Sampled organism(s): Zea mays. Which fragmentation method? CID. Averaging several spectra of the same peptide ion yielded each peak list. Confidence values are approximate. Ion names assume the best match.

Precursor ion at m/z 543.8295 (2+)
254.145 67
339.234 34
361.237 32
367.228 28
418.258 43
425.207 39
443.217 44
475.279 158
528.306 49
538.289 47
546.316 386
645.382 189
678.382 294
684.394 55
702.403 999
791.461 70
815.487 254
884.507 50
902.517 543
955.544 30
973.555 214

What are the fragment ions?
361.237 y3 +TIK | 418.258 y4 +G | 475.279 y5 +G | 546.316 y6 +A | 645.382 y7 +V | 702.403 y8 +G | 815.487 y9 +L | 902.517 y10 +S | 973.555 y11 +A | 528.306 y6-H2O | 684.394 y8-H2O | 884.507 y10-H2O | 955.544 y11-H2O | 254.145 b3-H2O | 367.228 b4-H2O

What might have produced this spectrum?
1) LASLGVAGGTIK (99%)

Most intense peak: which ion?
The m/z 702.403 peak is y8, meaning the last 8 residues (GVAGGTIK), charge 1+.

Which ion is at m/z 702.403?
The ion y8 accounts for m/z 702.403: the last 8 residues (GVAGGTIK), charge 1+.

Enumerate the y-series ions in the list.
y3, y4, y5, y6, y7, y8, y9, y10 and y11.